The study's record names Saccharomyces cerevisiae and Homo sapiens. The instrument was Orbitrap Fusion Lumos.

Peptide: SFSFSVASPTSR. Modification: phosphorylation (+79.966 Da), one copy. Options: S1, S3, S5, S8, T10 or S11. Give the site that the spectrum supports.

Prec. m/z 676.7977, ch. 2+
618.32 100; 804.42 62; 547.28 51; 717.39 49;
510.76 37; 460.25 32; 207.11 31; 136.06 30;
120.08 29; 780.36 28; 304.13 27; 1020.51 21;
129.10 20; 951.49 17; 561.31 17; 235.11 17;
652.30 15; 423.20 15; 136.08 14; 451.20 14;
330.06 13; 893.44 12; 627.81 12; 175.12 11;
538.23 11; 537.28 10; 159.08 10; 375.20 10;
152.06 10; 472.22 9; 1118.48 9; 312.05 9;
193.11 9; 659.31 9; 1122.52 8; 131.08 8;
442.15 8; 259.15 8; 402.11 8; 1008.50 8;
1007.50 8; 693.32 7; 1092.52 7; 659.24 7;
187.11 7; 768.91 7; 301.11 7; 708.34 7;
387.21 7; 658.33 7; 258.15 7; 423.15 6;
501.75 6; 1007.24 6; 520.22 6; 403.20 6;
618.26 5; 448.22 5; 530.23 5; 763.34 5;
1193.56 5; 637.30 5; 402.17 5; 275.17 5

Compatible with b2 at 235.11 and y10 at 1118.48: S3. Not compatible: S1. The ion evidence from b3 at 402.11, y8 at 804.42 and y9 at 951.49 matches a modified S3 and not a modification on S5. On the basis of y5 at 547.28, y6 at 618.32 and y8 at 804.42, the site that fits is S3, not S8. Site assignment: S3 (SFS[Phospho]FSVASPTSR).

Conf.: almost certain, 99%
Ion assignments: 120.08 -> imm. F, 131.08 -> int AS-CO, 159.08 -> int AS, 175.12 -> y1, 187.11 -> int SV, 207.11 -> a2, 235.11 -> b2, 258.15 -> int SVA, 304.13 -> b3-H3PO4, 402.11 -> b3, 451.20 -> b4-H3PO4, 460.25 -> y4, 510.76 -> y10-H3PO4 2+, 538.23 -> b5-H3PO4, 547.28 -> y5, 618.32 -> y6, 627.81 -> precursor-H3PO4 2+, 637.30 -> b6-H3PO4, 708.34 -> b7-H3PO4, 717.39 -> y7, 804.42 -> y8, 951.49 -> y9, 1020.51 -> y10-H3PO4, 1118.48 -> y10